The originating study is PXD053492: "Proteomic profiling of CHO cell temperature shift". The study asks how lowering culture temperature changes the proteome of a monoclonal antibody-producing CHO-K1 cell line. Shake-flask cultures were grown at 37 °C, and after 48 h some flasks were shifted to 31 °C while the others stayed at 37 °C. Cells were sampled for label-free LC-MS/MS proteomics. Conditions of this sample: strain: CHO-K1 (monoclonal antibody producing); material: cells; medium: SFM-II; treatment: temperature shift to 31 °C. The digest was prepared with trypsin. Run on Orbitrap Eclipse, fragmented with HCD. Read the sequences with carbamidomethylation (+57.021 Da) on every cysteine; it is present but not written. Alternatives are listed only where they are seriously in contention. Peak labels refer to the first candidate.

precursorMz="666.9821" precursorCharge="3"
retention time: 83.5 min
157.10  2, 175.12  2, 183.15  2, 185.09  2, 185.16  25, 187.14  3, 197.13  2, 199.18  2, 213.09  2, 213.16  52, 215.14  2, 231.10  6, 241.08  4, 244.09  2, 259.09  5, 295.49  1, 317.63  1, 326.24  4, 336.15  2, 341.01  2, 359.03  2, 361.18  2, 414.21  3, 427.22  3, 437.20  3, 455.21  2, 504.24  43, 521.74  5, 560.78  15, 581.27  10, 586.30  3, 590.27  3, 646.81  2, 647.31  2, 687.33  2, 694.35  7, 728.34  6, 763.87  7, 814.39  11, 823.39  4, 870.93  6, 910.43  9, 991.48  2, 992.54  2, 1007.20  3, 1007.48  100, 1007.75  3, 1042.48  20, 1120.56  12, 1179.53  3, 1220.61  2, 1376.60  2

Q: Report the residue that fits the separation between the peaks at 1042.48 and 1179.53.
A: Spacing 137.05 -> histidine (H), residue mass 137.06.

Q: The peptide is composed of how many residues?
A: Length: 16 residues.

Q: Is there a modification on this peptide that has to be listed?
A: Nope.

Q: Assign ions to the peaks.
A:
1042.48: y8
814.39: y13(2+)
581.27: y9-18(2+)
763.87: y12(2+)
728.34: y11(2+)
870.93: y14(2+)
231.10: a2
259.09: b2
521.74: y8(2+)
241.08: b2-18
590.27: y9(2+)
1179.53: y9
414.21: internal-YLH
687.33: y5
455.21: b4-18
646.81: y10(2+)
175.12: y1
336.15: internal-TAY

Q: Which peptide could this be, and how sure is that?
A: EELTAYLHPEEFPHMR
Estimated confidence: 99%
Next best: none in contention

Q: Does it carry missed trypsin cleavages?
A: None present.

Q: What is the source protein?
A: Reticulocalbin-3 (A0A8C2LGE9), residues 186 to 201; number of other genes with the same peptide: 2.

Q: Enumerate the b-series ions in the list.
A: b2.